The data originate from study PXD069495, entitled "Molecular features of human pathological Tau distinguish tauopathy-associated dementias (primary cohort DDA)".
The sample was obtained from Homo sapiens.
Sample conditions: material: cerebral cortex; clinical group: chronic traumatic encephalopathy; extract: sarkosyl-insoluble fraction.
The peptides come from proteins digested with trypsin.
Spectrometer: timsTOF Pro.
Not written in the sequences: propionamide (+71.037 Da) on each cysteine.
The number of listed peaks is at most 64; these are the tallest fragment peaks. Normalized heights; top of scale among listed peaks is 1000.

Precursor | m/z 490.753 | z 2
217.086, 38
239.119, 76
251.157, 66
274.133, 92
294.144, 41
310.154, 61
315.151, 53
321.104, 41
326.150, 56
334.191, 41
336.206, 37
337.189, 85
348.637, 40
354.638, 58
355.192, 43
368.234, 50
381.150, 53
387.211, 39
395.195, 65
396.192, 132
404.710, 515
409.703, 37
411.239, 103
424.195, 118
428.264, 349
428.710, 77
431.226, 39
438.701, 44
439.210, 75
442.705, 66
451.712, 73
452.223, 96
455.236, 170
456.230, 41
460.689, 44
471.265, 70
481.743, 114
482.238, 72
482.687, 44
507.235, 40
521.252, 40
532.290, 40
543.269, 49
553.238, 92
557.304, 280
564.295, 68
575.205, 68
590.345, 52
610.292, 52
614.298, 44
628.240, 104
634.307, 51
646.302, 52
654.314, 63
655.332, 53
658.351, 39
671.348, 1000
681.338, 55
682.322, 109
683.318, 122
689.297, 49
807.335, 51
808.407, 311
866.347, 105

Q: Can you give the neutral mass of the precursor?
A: It is 979.491 Da, since (m/z − 1.00728) × 2 gives that value.

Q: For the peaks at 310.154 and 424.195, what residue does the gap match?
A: Peak-to-peak difference 114.041; matches asparagine (N), residue mass 114.043.

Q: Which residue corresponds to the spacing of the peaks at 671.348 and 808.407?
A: A residue mass of 137.059, that of histidine (H), matches the observed gap of 137.059.

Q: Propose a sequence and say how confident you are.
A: ATHNEPGVR (99%)

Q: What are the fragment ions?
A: 310.15 b3, 381.15 internal HNE, 396.19 y7-NH3 2+, 404.71 y7 2+, 411.24 y4-NH3, 424.20 b4, 428.26 y4, 455.24 y8 2+, 481.74 precursor-H2O 2+, 482.24 precursor-NH3 2+, 553.24 b5, 557.30 y5, 654.31 y6-NH3, 671.35 y6, 689.30 b7-H2O, 808.41 y7

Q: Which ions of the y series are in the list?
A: y4, y5, y6, y7 and y8.

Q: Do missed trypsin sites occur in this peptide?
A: Missed cleavages: none.

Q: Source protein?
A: Septin-11 (SEPTIN11, Q9NVA2), residues 71 to 79.

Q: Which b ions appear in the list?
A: b3, b4 and b5.